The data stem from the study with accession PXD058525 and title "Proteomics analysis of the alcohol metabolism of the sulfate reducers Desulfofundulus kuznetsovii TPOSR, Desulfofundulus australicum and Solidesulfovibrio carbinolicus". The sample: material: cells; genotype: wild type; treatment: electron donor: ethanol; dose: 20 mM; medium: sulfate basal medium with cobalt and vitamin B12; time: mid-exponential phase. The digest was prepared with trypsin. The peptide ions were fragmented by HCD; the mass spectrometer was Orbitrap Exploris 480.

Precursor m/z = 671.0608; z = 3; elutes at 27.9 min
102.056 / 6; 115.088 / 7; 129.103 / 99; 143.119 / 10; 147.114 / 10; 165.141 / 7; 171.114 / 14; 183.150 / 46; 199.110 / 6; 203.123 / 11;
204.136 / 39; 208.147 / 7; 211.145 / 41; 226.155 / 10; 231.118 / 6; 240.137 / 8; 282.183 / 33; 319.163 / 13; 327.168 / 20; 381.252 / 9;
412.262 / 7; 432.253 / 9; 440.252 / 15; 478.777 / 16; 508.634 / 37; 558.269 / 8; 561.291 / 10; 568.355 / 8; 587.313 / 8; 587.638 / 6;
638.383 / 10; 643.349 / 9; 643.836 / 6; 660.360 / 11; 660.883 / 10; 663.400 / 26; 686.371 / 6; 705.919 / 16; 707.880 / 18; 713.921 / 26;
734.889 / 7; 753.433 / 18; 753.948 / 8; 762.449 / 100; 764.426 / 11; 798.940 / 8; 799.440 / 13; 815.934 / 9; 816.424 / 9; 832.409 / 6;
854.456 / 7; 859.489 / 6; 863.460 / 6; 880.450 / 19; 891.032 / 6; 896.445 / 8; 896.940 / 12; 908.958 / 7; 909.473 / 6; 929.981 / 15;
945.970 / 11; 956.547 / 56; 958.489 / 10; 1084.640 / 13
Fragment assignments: 147.114 y1 +K, 705.919 y13(2+), 891.032 y16(2+) +EKL, 956.547 y17(2+) +M, 231.118 b2 +VM, 799.440 b7, 129.103 y1-H2O, 753.948 y14-NH3(2+), 203.123 a2, 102.056 imm(E)
Call: VMEKLPTVADKDLPTILK (90%)
Modified residues: none; Mass error: +8.5 ppm; Share of listed intensity explained: 22%; Bond coverage: 5 of 17; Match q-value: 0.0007